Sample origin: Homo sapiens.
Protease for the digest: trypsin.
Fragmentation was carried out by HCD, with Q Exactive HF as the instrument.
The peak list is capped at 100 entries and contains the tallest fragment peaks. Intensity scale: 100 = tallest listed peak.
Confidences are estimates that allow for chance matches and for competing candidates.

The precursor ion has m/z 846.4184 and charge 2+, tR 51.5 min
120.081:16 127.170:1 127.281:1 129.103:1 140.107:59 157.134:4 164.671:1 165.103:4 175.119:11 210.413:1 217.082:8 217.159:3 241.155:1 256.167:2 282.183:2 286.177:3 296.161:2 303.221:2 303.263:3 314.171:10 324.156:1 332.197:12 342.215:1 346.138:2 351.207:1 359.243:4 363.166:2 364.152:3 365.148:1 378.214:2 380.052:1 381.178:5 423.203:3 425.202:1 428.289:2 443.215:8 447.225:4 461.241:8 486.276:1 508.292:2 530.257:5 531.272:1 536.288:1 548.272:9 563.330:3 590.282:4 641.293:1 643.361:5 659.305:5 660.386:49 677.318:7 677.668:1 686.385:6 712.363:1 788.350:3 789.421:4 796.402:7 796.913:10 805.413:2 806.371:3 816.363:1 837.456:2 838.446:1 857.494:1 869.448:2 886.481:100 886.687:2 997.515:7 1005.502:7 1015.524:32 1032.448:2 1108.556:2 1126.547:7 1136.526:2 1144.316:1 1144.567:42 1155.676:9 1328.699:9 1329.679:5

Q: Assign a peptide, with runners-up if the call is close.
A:
1. TDFK[+56.0262]EEPEPGFK[+56.0262]R (90%)

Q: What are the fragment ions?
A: 886.481 = y7+; 660.386 = y5+; 1144.567 = y9+; 1015.524 = y8+; 120.081 = immonium F; 332.197 = int. FK[+56.0262]; 175.119 = y1+; 314.171 = int. K[+56.0262]E; 548.272 = b4+; 1328.699 = y10+; 443.215 = int. K[+56.0262]EE; 461.241 = int. FK[+56.0262]E; 217.082 = b2+; 1126.547 = y9-H2O+; 997.515 = y8-H2O+; 677.318 = b5+; 643.361 = y5-NH3+; 381.178 = int. PEPG; 530.257 = b4-H2O+; 659.305 = b5-H2O+; 359.243 = y2+; 447.225 = int. DFK[+56.0262]; 789.421 = y6+; 590.282 = int. FK[+56.0262]EE; 286.177 = int. K[+56.0262]E-CO; 788.350 = b6-H2O+; 563.330 = y4+; 364.152 = b3+; 869.448 = y7-NH3+; 296.161 = int. K[+56.0262]E-H2O; 346.138 = b3-H2O+; 1032.448 = b8+; 342.215 = y2-NH3+; 486.276 = int. PGFK[+56.0262]; 425.202 = int. K[+56.0262]EE-H2O; 324.156 = int. PEP

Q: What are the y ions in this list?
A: y1, y2, y4, y5, y6, y7, y8, y9 and y10.

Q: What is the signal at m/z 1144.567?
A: The ion y9+ gives the peak at m/z 1144.567; it corresponds to the last 9 residues (EEPEPGFKR), charge 1+.

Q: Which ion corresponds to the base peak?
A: The peak at m/z 886.481 is y7+: the last 7 residues (PEPGFKR), charge 1+.

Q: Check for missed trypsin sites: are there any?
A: No missed cleavages.